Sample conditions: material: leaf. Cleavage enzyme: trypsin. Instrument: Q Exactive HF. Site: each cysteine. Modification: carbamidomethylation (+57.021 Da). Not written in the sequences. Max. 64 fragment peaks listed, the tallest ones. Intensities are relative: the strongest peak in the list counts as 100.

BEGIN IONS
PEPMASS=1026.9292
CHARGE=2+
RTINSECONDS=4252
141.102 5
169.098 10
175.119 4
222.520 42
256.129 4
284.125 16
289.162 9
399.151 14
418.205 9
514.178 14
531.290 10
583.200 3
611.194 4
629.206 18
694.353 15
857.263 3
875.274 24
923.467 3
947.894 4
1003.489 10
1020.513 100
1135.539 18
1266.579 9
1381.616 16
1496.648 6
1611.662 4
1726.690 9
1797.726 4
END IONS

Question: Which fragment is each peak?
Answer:
y1 +R 175.119
y2 +N 289.162
y3 +E 418.205
y4 +L 531.290
y5 +Y 694.353
y7 +TQ 923.467
y8 +P 1020.513
y9 +D 1135.539
y10 +M 1266.579
y11 +D 1381.616
y12 +D 1496.648
y13 +D 1611.662
y14 +D 1726.690
y15 +A 1797.726
y16++ +P 947.894
b3 +SAP 256.129
y8-NH3 1003.489
int AP-CO 141.102
int AP 169.098
int PAD 284.125
int PADD 399.151
int PADDD 514.178
int PADDDD 629.206

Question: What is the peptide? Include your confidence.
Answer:
  SAPADDDDMDPTQYLENR, near certain, 99%

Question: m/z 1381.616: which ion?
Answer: The peak at m/z 1381.616 is y11: the last 11 residues (DMDPTQYLENR), charge 1+.

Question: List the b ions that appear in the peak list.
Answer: b3.